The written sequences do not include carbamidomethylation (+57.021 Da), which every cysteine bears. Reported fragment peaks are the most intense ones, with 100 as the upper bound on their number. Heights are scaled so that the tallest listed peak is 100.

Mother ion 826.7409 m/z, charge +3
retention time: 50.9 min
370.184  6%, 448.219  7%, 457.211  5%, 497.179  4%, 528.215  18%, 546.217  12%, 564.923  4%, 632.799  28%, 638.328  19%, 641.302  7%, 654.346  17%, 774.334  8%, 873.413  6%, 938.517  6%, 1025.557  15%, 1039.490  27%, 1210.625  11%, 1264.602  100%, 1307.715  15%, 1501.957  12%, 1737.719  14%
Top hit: (pyro)-QDAFTLDVLEVPQGSGSGFVWDK [strong]
Mods: cyclisation to pyroglutamate on the N-terminus; Monoisotopic mass: 2477.1751 Da; Mass error: +10.4 ppm; Share of listed intensity explained: 62%; Bond coverage: 6 of 22; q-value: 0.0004; Neutral mass: 2477.201 Da; Residues whose order the peaks leave open: Q1-T5, L6-D7, L9-V11, P12-Q13, G14-V20, W21-K23
Annotation:
- 448.219: y3
- 528.215: b5-H2O
- 546.217: b5
- 632.799: y12²⁺
- 641.302: b6-H2O
- 774.334: b7
- 873.413: b8
- 1039.490: y10
- 1264.602: y12

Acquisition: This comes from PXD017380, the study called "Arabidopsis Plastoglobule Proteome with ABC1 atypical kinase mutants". Species of origin: Arabidopsis thaliana. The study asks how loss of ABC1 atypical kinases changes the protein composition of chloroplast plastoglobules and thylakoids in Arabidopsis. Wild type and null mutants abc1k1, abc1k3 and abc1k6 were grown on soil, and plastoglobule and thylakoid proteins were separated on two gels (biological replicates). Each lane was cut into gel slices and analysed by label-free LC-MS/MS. Sample conditions: strain: Col-0; time: 2.5 weeks growth; medium: soil, 16 hour photoperiod. Protein digestion was performed with trypsin. Note that the instrument was Q Exactive.